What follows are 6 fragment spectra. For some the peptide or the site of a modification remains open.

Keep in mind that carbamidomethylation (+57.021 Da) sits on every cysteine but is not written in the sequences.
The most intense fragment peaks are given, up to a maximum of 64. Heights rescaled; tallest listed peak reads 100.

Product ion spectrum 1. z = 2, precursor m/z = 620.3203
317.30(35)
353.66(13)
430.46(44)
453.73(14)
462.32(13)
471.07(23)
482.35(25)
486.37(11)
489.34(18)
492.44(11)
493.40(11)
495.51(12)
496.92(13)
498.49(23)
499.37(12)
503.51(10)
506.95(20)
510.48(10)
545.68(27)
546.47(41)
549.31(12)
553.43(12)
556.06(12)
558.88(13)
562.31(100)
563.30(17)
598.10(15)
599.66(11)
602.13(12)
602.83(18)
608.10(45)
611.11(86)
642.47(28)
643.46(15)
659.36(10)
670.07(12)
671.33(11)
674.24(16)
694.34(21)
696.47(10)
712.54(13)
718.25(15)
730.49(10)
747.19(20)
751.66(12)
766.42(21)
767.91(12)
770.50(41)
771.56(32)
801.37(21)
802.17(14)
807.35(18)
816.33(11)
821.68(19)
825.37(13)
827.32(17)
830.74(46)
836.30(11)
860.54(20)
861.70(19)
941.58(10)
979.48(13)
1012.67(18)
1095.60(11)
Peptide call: VTS[+79.9663]TEVLLAAR 60%; alternatively VT[+79.9663]STEVLLAAR 25%; alternatively VTST[+79.9663]EVLLAAR 10%
Peaks accounted for (top candidate):
317.30(35) [y3]
353.66(13) [unknown]
430.46(44) [y4]
453.73(14) [unknown]
462.32(13) [unknown]
471.07(23) [unknown]
482.35(25) [unknown]
486.37(11) [unknown]
489.34(18) [unknown]
492.44(11) [unknown]
493.40(11) [unknown]
495.51(12) [unknown]
496.92(13) [unknown]
498.49(23) [unknown]
499.37(12) [unknown]
503.51(10) [unknown]
506.95(20) [unknown]
510.48(10) [unknown]
545.68(27) [unknown]
546.47(41) [unknown]
549.31(12) [unknown]
553.43(12) [unknown]
556.06(12) [unknown]
558.88(13) [unknown]
562.31(100) [unknown]
563.30(17) [unknown]
598.10(15) [b5]
599.66(11) [unknown]
602.13(12) [unknown]
602.83(18) [unknown]
608.10(45) [unknown]
611.11(86) [precursor-18^2+]
642.47(28) [y6]
643.46(15) [y6 isotope]
659.36(10) [unknown]
670.07(12) [unknown]
671.33(11) [unknown]
674.24(16) [unknown]
694.34(21) [unknown]
696.47(10) [unknown]
712.54(13) [b7-98]
718.25(15) [unknown]
730.49(10) [unknown]
747.19(20) [unknown]
751.66(12) [unknown]
766.42(21) [unknown]
767.91(12) [unknown]
770.50(41) [unknown]
771.56(32) [y7]
801.37(21) [unknown]
802.17(14) [unknown]
807.35(18) [unknown]
816.33(11) [unknown]
821.68(19) [unknown]
825.37(13) [unknown]
827.32(17) [unknown]
830.74(46) [unknown]
836.30(11) [unknown]
860.54(20) [unknown]
861.70(19) [unknown]
941.58(10) [y9-98]
979.48(13) [unknown]
1012.67(18) [unknown]
1095.60(11) [unknown]

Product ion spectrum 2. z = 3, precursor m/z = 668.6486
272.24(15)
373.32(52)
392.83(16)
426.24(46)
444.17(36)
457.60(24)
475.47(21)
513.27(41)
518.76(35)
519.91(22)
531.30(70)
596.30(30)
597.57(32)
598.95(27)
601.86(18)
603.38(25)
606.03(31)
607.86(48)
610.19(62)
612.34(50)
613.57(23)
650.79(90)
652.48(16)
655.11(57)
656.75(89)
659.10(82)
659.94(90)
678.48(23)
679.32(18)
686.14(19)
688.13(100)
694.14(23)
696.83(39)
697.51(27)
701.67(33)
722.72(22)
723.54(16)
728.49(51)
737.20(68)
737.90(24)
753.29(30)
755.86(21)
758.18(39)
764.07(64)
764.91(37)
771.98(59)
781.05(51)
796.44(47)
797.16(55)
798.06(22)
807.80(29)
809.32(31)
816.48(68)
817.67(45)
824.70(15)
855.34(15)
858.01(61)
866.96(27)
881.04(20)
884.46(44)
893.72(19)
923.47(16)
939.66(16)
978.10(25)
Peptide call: FAPGTHS[+79.9663]PGGAATAAVSATPR 90%; alternatively FAPGT[+79.9663]HSPGGAATAAVSATPR 5%
Formula: C83H131N26O30P | Calculated mass: 2002.9262 Da | Precursor error: -1.1 ppm
Peaks accounted for (top candidate):
272.24(15) [y2]
373.32(52) [y3 or b4]
392.83(16) [unknown]
426.24(46) [unknown]
444.17(36) [y4]
457.60(24) [unknown]
475.47(21) [unknown]
513.27(41) [unknown]
518.76(35) [unknown]
519.91(22) [unknown]
531.30(70) [y5]
596.30(30) [y19^3+]
597.57(32) [unknown]
598.95(27) [unknown]
601.86(18) [unknown]
603.38(25) [b14-98^2+]
606.03(31) [unknown]
607.86(48) [unknown]
610.19(62) [unknown]
612.34(50) [unknown]
613.57(23) [unknown]
650.79(90) [unknown]
652.48(16) [b14^2+]
655.11(57) [unknown]
656.75(89) [unknown]
659.10(82) [unknown]
659.94(90) [unknown]
678.48(23) [unknown]
679.32(18) [unknown]
686.14(19) [unknown]
688.13(100) [b15^2+]
694.14(23) [unknown]
696.83(39) [unknown]
697.51(27) [y15^2+]
701.67(33) [y7]
722.72(22) [unknown]
723.54(16) [unknown]
728.49(51) [unknown]
737.20(68) [unknown]
737.90(24) [unknown]
753.29(30) [unknown]
755.86(21) [unknown]
758.18(39) [unknown]
764.07(64) [unknown]
764.91(37) [unknown]
771.98(59) [unknown]
781.05(51) [b17^2+]
796.44(47) [unknown]
797.16(55) [unknown]
798.06(22) [unknown]
807.80(29) [unknown]
809.32(31) [unknown]
816.48(68) [y17^2+ or b18^2+]
817.67(45) [unknown]
824.70(15) [unknown]
855.34(15) [unknown]
858.01(61) [unknown]
866.96(27) [unknown]
881.04(20) [unknown]
884.46(44) [unknown]
893.72(19) [y19^2+]
923.47(16) [unknown]
939.66(16) [unknown]
978.10(25) [unknown]

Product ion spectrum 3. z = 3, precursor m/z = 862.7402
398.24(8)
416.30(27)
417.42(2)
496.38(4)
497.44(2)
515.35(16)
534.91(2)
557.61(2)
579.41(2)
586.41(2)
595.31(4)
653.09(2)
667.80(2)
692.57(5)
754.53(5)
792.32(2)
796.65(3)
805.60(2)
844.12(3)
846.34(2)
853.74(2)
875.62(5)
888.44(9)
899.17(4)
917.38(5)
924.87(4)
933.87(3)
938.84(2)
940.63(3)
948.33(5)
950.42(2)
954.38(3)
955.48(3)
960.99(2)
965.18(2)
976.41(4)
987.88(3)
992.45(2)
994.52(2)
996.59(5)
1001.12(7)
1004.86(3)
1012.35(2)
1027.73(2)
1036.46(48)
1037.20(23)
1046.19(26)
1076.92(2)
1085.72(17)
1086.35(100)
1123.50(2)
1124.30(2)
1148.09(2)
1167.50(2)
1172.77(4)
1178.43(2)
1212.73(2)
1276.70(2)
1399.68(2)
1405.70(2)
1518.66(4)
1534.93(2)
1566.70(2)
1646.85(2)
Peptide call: ELPPAALSGASDS[+79.9663]ELQEGPAAVPSGR 60%; alternatively ELPPAALS[+79.9663]GASDSELQEGPAAVPSGR 25%; alternatively ELPPAALSGAS[+79.9663]DSELQEGPAAVPSGR 15%
Peaks accounted for (top candidate):
398.24(8) [y4-18]
416.30(27) [y4]
417.42(2) [y4 isotope]
496.38(4) [unknown]
497.44(2) [unknown]
515.35(16) [y5]
534.91(2) [y11^2+]
557.61(2) [unknown]
579.41(2) [b6]
586.41(2) [y6]
595.31(4) [unknown]
653.09(2) [unknown]
667.80(2) [unknown]
692.57(5) [b7]
754.53(5) [y8]
792.32(2) [unknown]
796.65(3) [unknown]
805.60(2) [unknown]
844.12(3) [unknown]
846.34(2) [unknown]
853.74(2) [unknown]
875.62(5) [unknown]
888.44(9) [b17^2+]
899.17(4) [y19-98^2+]
917.38(5) [unknown]
924.87(4) [unknown]
933.87(3) [unknown]
938.84(2) [unknown]
940.63(3) [y10]
948.33(5) [unknown]
950.42(2) [unknown]
954.38(3) [unknown]
955.48(3) [y20-98^2+]
960.99(2) [unknown]
965.18(2) [unknown]
976.41(4) [unknown]
987.88(3) [unknown]
992.45(2) [unknown]
994.52(2) [unknown]
996.59(5) [unknown]
1001.12(7) [b20^2+]
1004.86(3) [unknown]
1012.35(2) [unknown]
1027.73(2) [unknown]
1036.46(48) [b21^2+]
1037.20(23) [b22-98^2+]
1046.19(26) [unknown]
1076.92(2) [unknown]
1085.72(17) [b23-98^2+]
1086.35(100) [b22^2+]
1123.50(2) [unknown]
1124.30(2) [unknown]
1148.09(2) [unknown]
1167.50(2) [unknown]
1172.77(4) [y24^2+]
1178.43(2) [unknown]
1212.73(2) [unknown]
1276.70(2) [b13]
1399.68(2) [unknown]
1405.70(2) [b14]
1518.66(4) [b15]
1534.93(2) [unknown]
1566.70(2) [unknown]
1646.85(2) [b16]

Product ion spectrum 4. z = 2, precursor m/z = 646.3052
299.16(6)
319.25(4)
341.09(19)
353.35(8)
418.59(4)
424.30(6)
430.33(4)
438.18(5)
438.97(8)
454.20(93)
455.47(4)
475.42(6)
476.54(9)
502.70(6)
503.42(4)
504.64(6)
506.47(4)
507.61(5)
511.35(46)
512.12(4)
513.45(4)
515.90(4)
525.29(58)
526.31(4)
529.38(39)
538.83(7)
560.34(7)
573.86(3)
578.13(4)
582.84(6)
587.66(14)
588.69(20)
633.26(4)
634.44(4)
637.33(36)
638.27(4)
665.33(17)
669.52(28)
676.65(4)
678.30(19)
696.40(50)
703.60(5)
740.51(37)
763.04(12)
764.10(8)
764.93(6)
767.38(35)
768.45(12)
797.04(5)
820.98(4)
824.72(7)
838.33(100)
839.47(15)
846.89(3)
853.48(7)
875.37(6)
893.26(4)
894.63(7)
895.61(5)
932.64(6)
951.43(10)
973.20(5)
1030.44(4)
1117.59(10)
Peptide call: GDPALAAS[+79.9663]PLGSR 99%
Formula: C51H87N16O21P | Calculated mass: 1290.5969 Da | Precursor error: -0.8 ppm
Peaks accounted for:
299.16(6) [unknown]
319.25(4) [y3]
341.09(19) [b4]
353.35(8) [unknown]
418.59(4) [unknown]
424.30(6) [unknown]
430.33(4) [unknown]
438.18(5) [unknown]
438.97(8) [unknown]
454.20(93) [b5]
455.47(4) [unknown]
475.42(6) [unknown]
476.54(9) [y9^2+]
502.70(6) [unknown]
503.42(4) [unknown]
504.64(6) [unknown]
506.47(4) [unknown]
507.61(5) [unknown]
511.35(46) [unknown]
512.12(4) [unknown]
513.45(4) [unknown]
515.90(4) [unknown]
525.29(58) [b6]
526.31(4) [b6 isotope]
529.38(39) [y5]
538.83(7) [unknown]
560.34(7) [y11^2+]
573.86(3) [unknown]
578.13(4) [unknown]
582.84(6) [unknown]
587.66(14) [unknown]
588.69(20) [unknown]
633.26(4) [unknown]
634.44(4) [unknown]
637.33(36) [precursor-18^2+]
638.27(4) [unknown]
665.33(17) [b8-98]
669.52(28) [unknown]
676.65(4) [unknown]
678.30(19) [y6-18]
696.40(50) [y6]
703.60(5) [unknown]
740.51(37) [y8-98]
763.04(12) [unknown]
764.10(8) [unknown]
764.93(6) [unknown]
767.38(35) [y7]
768.45(12) [y7 isotope]
797.04(5) [unknown]
820.98(4) [unknown]
824.72(7) [unknown]
838.33(100) [y8]
839.47(15) [y8 isotope]
846.89(3) [unknown]
853.48(7) [y9-98]
875.37(6) [b10-98]
893.26(4) [unknown]
894.63(7) [unknown]
895.61(5) [unknown]
932.64(6) [unknown]
951.43(10) [y9]
973.20(5) [unknown]
1030.44(4) [b11]
1117.59(10) [b12]

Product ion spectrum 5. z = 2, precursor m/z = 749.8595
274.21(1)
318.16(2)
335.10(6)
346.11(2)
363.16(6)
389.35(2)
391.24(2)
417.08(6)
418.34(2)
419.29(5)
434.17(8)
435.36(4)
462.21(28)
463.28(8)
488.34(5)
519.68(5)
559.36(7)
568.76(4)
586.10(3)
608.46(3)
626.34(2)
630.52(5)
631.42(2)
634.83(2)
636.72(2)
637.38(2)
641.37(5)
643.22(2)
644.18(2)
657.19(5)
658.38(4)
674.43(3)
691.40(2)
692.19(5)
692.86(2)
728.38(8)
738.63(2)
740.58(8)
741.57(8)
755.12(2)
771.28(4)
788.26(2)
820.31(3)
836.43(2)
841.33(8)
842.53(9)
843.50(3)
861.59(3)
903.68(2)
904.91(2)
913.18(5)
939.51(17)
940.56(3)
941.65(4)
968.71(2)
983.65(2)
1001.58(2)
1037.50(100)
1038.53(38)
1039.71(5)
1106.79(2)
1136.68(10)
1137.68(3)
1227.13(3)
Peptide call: AAGYVPVLAAS[+79.9663]M[+15.9949]PR 99%
Formula: C63H104N17O21PS | Calculated mass: 1497.7051 Da | Precursor error: -0.4 ppm
Peaks accounted for:
274.21(1) [unknown]
318.16(2) [unknown]
335.10(6) [a4]
346.11(2) [unknown]
363.16(6) [b4]
389.35(2) [unknown]
391.24(2) [unknown]
417.08(6) [unknown]
418.34(2) [unknown]
419.29(5) [y3]
434.17(8) [a5]
435.36(4) [unknown]
462.21(28) [b5]
463.28(8) [b5 isotope]
488.34(5) [y4-98]
519.68(5) [unknown]
559.36(7) [unknown]
568.76(4) [y10^2+]
586.10(3) [y4]
608.46(3) [unknown]
626.34(2) [unknown]
630.52(5) [unknown]
631.42(2) [unknown]
634.83(2) [unknown]
636.72(2) [unknown]
637.38(2) [unknown]
641.37(5) [unknown]
643.22(2) [unknown]
644.18(2) [unknown]
657.19(5) [y5]
658.38(4) [unknown]
674.43(3) [unknown]
691.40(2) [unknown]
692.19(5) [unknown]
692.86(2) [unknown]
728.38(8) [y6]
738.63(2) [unknown]
740.58(8) [unknown]
741.57(8) [unknown]
755.12(2) [unknown]
771.28(4) [b8]
788.26(2) [unknown]
820.31(3) [unknown]
836.43(2) [unknown]
841.33(8) [y7]
842.53(9) [b9 or y8-98]
843.50(3) [unknown]
861.59(3) [unknown]
903.68(2) [unknown]
904.91(2) [unknown]
913.18(5) [unknown]
939.51(17) [y9-98]
940.56(3) [unknown]
941.65(4) [unknown]
968.71(2) [unknown]
983.65(2) [unknown]
1001.58(2) [unknown]
1037.50(100) [y9]
1038.53(38) [y9 isotope]
1039.71(5) [unknown]
1106.79(2) [unknown]
1136.68(10) [y10]
1137.68(3) [y10 isotope]
1227.13(3) [unknown]

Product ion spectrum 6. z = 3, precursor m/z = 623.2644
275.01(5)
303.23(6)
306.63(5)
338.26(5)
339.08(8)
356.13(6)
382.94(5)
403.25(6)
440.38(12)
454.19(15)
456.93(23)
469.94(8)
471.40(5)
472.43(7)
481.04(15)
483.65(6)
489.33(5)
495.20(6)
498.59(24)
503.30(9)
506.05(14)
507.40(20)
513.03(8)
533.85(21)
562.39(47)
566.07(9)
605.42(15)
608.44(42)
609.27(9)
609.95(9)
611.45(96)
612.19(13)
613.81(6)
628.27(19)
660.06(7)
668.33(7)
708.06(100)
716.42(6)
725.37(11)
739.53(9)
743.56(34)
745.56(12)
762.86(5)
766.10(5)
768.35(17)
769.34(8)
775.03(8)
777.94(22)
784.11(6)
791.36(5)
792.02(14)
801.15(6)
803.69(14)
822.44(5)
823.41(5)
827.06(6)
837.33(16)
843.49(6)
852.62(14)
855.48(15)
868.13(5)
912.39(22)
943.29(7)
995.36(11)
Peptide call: QSS[+79.9663]ACLGATGSCPAHGVK 70%; alternatively QS[+79.9663]SACLGATGSCPAHGVK 25%
Peaks accounted for (top candidate):
275.01(5) [unknown]
303.23(6) [y3]
306.63(5) [unknown]
338.26(5) [unknown]
339.08(8) [unknown]
356.13(6) [b4-98]
382.94(5) [unknown]
403.25(6) [unknown]
440.38(12) [y4]
454.19(15) [b4]
456.93(23) [y9^2+]
469.94(8) [b9-18^2+]
471.40(5) [unknown]
472.43(7) [unknown]
481.04(15) [unknown]
483.65(6) [unknown]
489.33(5) [unknown]
495.20(6) [unknown]
498.59(24) [unknown]
503.30(9) [unknown]
506.05(14) [unknown]
507.40(20) [b10^2+ or y10^2+]
513.03(8) [unknown]
533.85(21) [unknown]
562.39(47) [y12-18^2+]
566.07(9) [unknown]
605.42(15) [unknown]
608.44(42) [y6]
609.27(9) [y6 isotope]
609.95(9) [unknown]
611.45(96) [unknown]
612.19(13) [unknown]
613.81(6) [unknown]
628.27(19) [y13^2+]
660.06(7) [unknown]
668.33(7) [unknown]
708.06(100) [y14^2+]
716.42(6) [unknown]
725.37(11) [unknown]
739.53(9) [unknown]
743.56(34) [y15^2+]
745.56(12) [unknown]
762.86(5) [b16-98^2+]
766.10(5) [unknown]
768.35(17) [y7]
769.34(8) [y7 isotope]
775.03(8) [unknown]
777.94(22) [y16-98^2+]
784.11(6) [unknown]
791.36(5) [unknown]
792.02(14) [unknown]
801.15(6) [unknown]
803.69(14) [unknown]
822.44(5) [unknown]
823.41(5) [unknown]
827.06(6) [y16^2+]
837.33(16) [b8-18 or y8-18]
843.49(6) [unknown]
852.62(14) [b17-18^2+]
855.48(15) [y8]
868.13(5) [unknown]
912.39(22) [y9]
943.29(7) [unknown]
995.36(11) [unknown]

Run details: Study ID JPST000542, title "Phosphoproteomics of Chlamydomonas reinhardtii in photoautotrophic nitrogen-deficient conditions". The study asks which phosphorylation events depend on the kinase TAR1 in Chlamydomonas reinhardtii under photoautotrophic nitrogen-deficient conditions with air containing 5% CO2. Wild type, the tar1-1 mutant and a third line (C1, probably a complemented line) were sampled at 0, 0.5 and 6 h, with four replicates each, for phosphoproteomics. Sample conditions: organism: Chlamydomonas reinhardtii; material: cells; genotype: tar1-1 mutant; medium: photoautotrophic, nitrogen-deficient, air with 5% CO2. The sample was digested using trypsin. Tandem mass spectra were obtained on LTQ Orbitrap. Expect fragment mass errors of up to 0.5 m/z.